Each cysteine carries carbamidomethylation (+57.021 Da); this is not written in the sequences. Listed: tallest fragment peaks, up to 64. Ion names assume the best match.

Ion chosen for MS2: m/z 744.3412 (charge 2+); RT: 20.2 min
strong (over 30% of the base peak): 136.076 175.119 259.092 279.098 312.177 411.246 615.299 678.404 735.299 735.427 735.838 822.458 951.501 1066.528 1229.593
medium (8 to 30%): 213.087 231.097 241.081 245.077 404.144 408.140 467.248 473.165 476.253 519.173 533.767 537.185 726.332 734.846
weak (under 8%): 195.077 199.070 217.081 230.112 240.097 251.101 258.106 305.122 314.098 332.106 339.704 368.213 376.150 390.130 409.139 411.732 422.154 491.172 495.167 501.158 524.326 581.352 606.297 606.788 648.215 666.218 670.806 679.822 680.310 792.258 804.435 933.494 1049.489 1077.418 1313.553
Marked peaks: 175.119 y1 +R, 312.177 y2 +H, 411.246 y3 +V, 524.326 y4 +I, 581.352 y5 +G, 678.404 y6 +P, 339.704 y6 2+, 735.427 y7 +G, 368.213 y7 2+, 822.458 y8 +S, 411.732 y8 2+, 951.501 y9 +E, 476.253 y9 2+, 1066.528 y10 +D, 533.767 y10 2+, 1229.593 y11 +Y, 615.299 y11 2+, 679.822 y12 2+ +E, 259.092 b2 +Q[Deamidated]E, 422.154 b3 +Y, 537.185 b4 +D, 1313.553 b12, 933.494 y9-H2O, 467.248 y9-H2O 2+, 606.297 y11-H2O 2+, 606.788 y11-NH3 2+, 241.081 b2-H2O, 404.144 b3-H2O, 519.173 b4-H2O, 648.215 b5-H2O, 231.097 a2, 199.070 int ES-H2O, 217.081 int ES, 245.077 int DE, 251.101 int YD-CO, 279.098 int YD, 314.098 int DES-H2O, 332.106 int DES, 390.130 int EYD-H2O, 408.140 int EYD, 136.076 immonium Y
Leading candidate: Q[Deamidated]EYDESGPGIVHR, probability 99%
Chemical formula: C63H94N18O24 | Calculated mass: 1486.6688 Da | Mass error: -0.7 ppm | Matched intensity: 81% | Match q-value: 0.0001 | Protein match: Actin (PSYICH_LOCUS1990, A0A9P0G364)

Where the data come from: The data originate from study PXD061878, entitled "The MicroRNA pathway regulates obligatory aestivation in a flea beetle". Derived from Psylliodes chrysocephalus. Experimental condition: material: whole body, adult females (pool of 4). Digested with trypsin. Setup: Q Exactive, HCD.